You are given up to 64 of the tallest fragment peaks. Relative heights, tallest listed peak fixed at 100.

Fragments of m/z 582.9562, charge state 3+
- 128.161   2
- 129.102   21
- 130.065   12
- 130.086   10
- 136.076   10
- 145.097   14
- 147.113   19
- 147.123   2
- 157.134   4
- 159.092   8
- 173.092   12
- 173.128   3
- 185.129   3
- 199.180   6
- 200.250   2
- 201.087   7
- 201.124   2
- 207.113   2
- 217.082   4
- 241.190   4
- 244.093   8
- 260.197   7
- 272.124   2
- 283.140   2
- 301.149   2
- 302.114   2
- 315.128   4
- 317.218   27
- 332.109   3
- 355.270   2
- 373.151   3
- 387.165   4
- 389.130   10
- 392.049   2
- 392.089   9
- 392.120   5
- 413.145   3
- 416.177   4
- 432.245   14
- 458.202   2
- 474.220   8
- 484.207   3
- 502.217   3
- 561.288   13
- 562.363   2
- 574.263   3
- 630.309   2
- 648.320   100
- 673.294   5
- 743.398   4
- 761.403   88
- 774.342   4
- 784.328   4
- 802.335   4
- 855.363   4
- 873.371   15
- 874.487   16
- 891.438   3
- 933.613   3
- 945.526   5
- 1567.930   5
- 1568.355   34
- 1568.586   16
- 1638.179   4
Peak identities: y1-18 (129.10), y1-17 (130.09), a2 (145.10), y1 (147.11), internal AL-28 (157.13), Imm-W (159.09), b2 (173.09), internal LS-28 (173.13), internal AL (185.13), internal AE (201.09), internal LS (201.12), internal SE (217.08), internal QD (244.09), y2 (260.20), internal AEA (272.12), b3-18 (283.14), b3 (301.15), internal DW (302.11), internal AQD (315.13), y3 (317.22), internal SED (332.11), internal DWA (373.15), internal WAE (387.17), internal SEDG (389.13), b4 (416.18), y4 (432.25), internal WAEA (458.20), y5 (561.29), y6-18 (630.31), y6 (648.32), b6 (673.29), y7-18 (743.40), y7 (761.40), a7 (774.34), b7-18 (784.33), b7 (802.34), b8-18 (855.36), b8 (873.37), y8 (874.49), y9 (945.53)
Peptide call: TAQDWAEALLSEDGIK, 99%
PTMs: none; Molecular formula: C76H119N19O28; Calculated monoisotopic mass: 1745.8472 Da; Mass error: -0.2 ppm; Intensity explained: 76%; Precursor neutral mass: 1745.847 Da

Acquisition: The sample was obtained from Schistosoma mansoni. Conditions of this sample: material: esophageal fragment; time: adult, 45 days after mouse infection. The protease used was trypsin.